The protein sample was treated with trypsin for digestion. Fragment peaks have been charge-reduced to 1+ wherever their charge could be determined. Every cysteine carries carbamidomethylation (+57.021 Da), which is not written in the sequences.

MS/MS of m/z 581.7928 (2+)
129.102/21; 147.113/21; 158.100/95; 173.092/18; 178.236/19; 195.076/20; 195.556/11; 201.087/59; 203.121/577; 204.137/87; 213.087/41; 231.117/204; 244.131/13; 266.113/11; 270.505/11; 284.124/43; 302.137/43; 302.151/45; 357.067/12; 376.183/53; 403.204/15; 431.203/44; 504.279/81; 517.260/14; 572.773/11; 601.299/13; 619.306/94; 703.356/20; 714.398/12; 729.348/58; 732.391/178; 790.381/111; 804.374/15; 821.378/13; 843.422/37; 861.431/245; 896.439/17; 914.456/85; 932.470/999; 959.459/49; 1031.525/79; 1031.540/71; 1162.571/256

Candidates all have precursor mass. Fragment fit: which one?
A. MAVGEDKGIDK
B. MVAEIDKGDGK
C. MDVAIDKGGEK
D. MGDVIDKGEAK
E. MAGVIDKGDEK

MVAEIDKGDGK, candidate B. Matched b and y fragment ions: 4 for A, 13 for B, 2 for C, 2 for D and 2 for E.

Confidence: 99%
Explained peaks: 129.102 [y1-H2O], 147.113 [y1], 173.092 [AE-CO internal], 201.087 [AE internal], 203.121 [a2], 204.137 [y2], 231.117 [b2], 244.131 [y5-NH3++], 302.137 [y3-NH3], 302.151 [b3], 376.183 [y4], 403.204 [a4], 431.203 [b4], 504.279 [y5], 601.299 [y6-H2O], 619.306 [y6], 732.391 [y7], 843.422 [y8-H2O], 861.431 [y8], 914.456 [y9-H2O], 932.470 [y9], 959.459 [b9], 1031.540 [y10]